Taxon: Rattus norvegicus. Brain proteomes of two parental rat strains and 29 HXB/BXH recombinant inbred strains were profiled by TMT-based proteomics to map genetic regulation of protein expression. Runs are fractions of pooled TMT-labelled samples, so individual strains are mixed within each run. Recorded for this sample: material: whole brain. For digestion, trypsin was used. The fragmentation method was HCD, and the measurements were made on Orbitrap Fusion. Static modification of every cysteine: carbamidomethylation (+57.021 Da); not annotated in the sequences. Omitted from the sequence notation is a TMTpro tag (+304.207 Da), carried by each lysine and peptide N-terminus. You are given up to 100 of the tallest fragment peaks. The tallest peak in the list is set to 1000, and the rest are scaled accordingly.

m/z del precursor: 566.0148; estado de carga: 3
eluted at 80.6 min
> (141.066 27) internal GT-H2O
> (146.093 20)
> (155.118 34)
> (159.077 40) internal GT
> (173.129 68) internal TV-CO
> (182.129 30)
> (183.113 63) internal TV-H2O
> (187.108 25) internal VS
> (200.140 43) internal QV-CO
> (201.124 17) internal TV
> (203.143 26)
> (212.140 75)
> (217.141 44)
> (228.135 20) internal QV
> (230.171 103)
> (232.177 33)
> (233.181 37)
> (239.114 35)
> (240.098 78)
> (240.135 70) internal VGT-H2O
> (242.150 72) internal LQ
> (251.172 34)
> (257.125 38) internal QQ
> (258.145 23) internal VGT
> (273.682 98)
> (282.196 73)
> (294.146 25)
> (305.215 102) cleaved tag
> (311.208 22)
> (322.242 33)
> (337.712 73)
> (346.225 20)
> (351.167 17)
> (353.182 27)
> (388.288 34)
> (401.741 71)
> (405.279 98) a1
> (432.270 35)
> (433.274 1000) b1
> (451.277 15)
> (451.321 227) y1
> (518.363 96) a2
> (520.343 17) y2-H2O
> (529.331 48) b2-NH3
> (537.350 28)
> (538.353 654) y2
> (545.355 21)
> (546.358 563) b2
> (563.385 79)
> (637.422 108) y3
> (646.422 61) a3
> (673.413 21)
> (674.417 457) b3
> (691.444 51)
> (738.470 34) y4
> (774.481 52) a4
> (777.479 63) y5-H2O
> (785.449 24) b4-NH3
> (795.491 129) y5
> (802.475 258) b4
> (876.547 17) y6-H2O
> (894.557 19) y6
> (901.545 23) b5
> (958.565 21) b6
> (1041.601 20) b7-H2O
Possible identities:
  QLQQVGTVSK (very strong, 99%)
Modifications: only the fixed ones; Monoisotopic mass: 1695.0176 Da; Precursor mass error: +2.9 ppm; Share of listed intensity explained: 78%; Cleavages seen: 9 of 9; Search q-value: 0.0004; Organism: Rattus norvegicus